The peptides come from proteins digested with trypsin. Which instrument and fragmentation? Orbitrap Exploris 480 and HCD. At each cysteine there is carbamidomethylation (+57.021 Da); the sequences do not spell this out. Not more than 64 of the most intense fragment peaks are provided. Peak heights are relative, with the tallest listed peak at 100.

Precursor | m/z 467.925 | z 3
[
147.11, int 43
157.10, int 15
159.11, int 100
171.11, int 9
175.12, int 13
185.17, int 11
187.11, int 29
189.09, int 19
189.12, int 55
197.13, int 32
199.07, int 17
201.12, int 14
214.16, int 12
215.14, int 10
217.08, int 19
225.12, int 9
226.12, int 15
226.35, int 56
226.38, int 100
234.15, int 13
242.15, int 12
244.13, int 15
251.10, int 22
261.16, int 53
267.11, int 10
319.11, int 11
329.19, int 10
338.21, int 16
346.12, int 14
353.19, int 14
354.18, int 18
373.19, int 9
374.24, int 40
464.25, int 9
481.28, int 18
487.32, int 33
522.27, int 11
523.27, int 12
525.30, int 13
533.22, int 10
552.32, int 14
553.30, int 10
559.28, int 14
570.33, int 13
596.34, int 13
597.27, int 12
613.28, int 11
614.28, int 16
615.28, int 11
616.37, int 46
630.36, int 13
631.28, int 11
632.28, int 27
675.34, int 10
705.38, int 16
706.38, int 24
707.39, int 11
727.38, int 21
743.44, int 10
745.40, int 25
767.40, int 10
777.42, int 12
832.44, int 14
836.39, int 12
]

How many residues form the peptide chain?
13 residues.

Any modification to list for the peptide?
No modification to report.

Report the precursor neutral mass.
That works out to 1400.753 Da: (m/z − 1.00728) × 3.

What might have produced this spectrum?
{"QLLSGASEELLNK": 0.99}

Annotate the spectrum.
| m/z | ion |
|---|---|
| 147.11 | y1 |
| 214.16 | a2 |
| 225.12 | b2-NH3 |
| 242.15 | b2 |
| 244.13 | y2-NH3 |
| 261.16 | y2 |
| 338.21 | b3-NH3 |
| 374.24 | y3 |
| 481.28 | b5-H2O |
| 487.32 | y4 |
| 552.32 | b6-H2O |
| 553.30 | b6-NH3 |
| 570.33 | b6 |
| 616.37 | y5 |
| 745.40 | y6 |
| 832.44 | y7 |

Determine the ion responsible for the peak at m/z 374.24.
It is y3 at m/z 374.24: the last 3 residues (LNK), charge 1+.

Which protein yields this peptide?
Unconventional myosin-Ib (MYO1B, O43795), residues 210 to 222.

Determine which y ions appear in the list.
y1, y2, y3, y4, y5, y6 and y7.

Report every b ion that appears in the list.
b2 and b6.